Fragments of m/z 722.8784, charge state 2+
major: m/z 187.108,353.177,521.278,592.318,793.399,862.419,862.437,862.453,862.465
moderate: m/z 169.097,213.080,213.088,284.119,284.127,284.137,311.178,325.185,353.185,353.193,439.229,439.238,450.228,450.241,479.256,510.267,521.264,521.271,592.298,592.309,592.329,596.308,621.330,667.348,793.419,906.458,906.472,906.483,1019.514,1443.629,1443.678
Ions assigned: {"187.108": "y2 +PA", "353.185": "b3 +[Gln->pyro-Glu]-QQL", "450.241": "b4 +P", "521.271": "b5 +A", "592.309": "b6 +A", "862.437": "b9 +AQA", "169.097": "y2-H2O", "906.472": "y10-H2O", "325.185": "a3", "284.127": "internal APD", "439.229": "internal PAAAQ", "510.267": "internal PAAAQA"}
Peptide call: [Gln->pyro-Glu]-QQLPAAAQAPDALPA, 90%
Mods: cyclisation to pyroglutamate on the N-terminus | Elemental formula: C64H101N17O21 | Monoisotopic mass: 1443.7358 Da | Precursor error: +4.5 ppm | Backbone bonds with an ion: 6 of 14 | Taxon: Homo sapiens

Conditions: Species of origin: Homo sapiens. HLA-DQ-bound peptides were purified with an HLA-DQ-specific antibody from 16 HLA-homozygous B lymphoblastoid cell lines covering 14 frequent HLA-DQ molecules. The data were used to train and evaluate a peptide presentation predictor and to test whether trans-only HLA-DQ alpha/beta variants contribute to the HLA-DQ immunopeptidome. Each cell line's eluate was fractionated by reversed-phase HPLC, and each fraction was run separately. Undigested sample; no protease applied. Spectra were acquired on TripleTOF 5600.